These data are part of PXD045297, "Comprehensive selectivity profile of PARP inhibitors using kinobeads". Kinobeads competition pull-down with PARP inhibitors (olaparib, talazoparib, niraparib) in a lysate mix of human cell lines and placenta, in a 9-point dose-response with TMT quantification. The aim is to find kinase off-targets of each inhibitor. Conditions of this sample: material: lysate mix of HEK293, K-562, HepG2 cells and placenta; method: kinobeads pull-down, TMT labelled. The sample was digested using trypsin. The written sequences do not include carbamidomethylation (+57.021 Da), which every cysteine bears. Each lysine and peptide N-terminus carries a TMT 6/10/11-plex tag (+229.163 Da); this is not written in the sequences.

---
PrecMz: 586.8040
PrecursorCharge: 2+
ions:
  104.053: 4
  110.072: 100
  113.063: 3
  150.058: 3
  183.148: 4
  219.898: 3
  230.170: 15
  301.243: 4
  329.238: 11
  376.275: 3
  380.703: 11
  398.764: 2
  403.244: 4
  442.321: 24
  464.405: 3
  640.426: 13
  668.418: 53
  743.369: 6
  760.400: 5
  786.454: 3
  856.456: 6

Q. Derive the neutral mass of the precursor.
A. Taking the proton mass 1.00728 off the m/z and then multiplying by 2 gives 1171.593 Da.

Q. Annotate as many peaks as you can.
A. y1 = 150.058, b1 = 329.238, b2 = 442.321, b4 = 668.418, b5++ = 403.244, a1 = 301.243, a4 = 640.426, immonium M = 104.053, immonium H = 110.072, intact tag = 230.170

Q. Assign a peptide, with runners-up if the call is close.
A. {"VLPEHMSM": 0.98}

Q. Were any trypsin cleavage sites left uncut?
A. It has none.

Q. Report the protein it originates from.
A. ATP-citrate synthase (ACLY, P53396), residues 1094 to 1101.